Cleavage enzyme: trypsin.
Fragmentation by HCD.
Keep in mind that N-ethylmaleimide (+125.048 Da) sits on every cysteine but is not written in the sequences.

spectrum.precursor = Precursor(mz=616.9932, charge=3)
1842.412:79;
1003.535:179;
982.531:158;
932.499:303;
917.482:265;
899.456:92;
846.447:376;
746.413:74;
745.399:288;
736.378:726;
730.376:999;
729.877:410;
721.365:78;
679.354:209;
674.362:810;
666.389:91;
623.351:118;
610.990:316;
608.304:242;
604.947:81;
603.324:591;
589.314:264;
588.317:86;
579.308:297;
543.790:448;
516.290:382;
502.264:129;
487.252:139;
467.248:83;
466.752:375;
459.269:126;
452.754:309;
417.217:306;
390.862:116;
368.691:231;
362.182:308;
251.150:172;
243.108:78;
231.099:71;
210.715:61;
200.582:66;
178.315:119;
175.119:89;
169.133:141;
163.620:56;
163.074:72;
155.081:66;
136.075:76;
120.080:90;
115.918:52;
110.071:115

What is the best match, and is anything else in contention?
HLQTQAGPVATAASGGVGAR (0.99)

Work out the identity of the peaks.
175.119 [y1+] | 459.269 [y5+] | 516.290 [y6+] | 603.324 [y7+] | 674.362 [y8+] | 745.399 [y9+] | 846.447 [y10+] | 917.482 [y11+] | 251.150 [b2+] | 679.354 [b6+] | 736.378 [b7+] | 368.691 [b7++] | 417.217 [b8++] | 932.499 [b9+] | 466.752 [b9++] | 1003.535 [b10+] | 502.264 [b10++] | 588.317 [b12++] | 362.182 [b3-NH3+] | 543.790 [b11-H2O++] | 579.308 [b12-H2O++] | 610.990 [p-H2O+++] | 155.081 [int(GP)] | 110.071 [immonium H]

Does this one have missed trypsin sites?
None.